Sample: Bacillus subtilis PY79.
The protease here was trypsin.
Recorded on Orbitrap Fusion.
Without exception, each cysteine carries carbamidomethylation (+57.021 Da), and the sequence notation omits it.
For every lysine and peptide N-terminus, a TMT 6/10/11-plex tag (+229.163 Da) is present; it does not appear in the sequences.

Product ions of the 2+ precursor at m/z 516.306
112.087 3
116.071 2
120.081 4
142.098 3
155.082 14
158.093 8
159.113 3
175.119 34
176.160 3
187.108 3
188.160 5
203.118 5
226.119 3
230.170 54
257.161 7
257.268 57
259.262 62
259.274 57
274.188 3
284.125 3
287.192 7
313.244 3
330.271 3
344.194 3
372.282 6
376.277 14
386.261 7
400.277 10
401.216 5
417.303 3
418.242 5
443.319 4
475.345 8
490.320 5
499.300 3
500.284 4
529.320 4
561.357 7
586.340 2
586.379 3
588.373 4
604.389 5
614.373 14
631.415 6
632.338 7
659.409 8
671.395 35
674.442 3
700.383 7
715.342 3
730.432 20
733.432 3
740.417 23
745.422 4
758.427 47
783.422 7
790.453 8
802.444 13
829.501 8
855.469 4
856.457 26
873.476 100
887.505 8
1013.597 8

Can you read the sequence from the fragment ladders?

At charge 2+, a precursor m/z of 516.306 gives a neutral mass of 1030.597 Da.

Take water plus a proton (19.018) as the start and read the y series from the C-terminus:
y1 175.119: +156.101 = R
y2 274.188: +99.069 = V
y4 418.242: +144.054 = perhaps G + S (order unknown)
y6 632.338: +214.096 = perhaps D + V (order unknown)
y7 745.422: +113.084 = L/I
Delta (MH+ - last y): 286.18 = G with the terminal +229.16

The b series is read from the N-terminus and starts from a proton (1.007):
b1 287.192: +286.185 = G with the terminal +229.16
b2 400.277: +113.085 = L/I
b4 614.373: +214.096 = perhaps D + V (order unknown)
b5 671.395: +57.022 = G
b6 758.427: +87.032 = S
What remains between the final b ion and the whole peptide (MH+, less water)? 255.17 = perhaps R + V (order unknown)

So far the sequence reads GL<gap 214.096>GSVR, with masses in place of the unread parts. Any L could be I.

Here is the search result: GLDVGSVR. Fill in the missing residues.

The gap of 214.096 is DV, calculated 214.095.
Its calculated mass is 1030.597 Da, and the precursor gives 1030.597.

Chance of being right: 99%
Marked peaks: 230.170: tag ion, 758.427: b6, 671.395: b5, 175.119: y1, 740.417: b6-H2O, 730.432: a6, 614.373: b4, 400.277: b2, 158.093: y1-NH3, 632.338: y6, 257.161: y2-NH3, 287.192: b1, 372.282: a2, 418.242: y4, 401.216: y4-NH3, 745.422: y7, 500.284: y5-NH3, 274.188: y2, 499.300: y5-H2O, 586.379: a4, 112.087: immonium R-NH3, 344.194: y3-NH3
Probable second peptide in the scan: AVEGNTALANK, charge 3, m/z 515.97; its peaks: 376.277: y1, 490.320: y2, 529.320: b3, 561.357: y3, 586.340: b4, 674.442: y4, 700.383: b5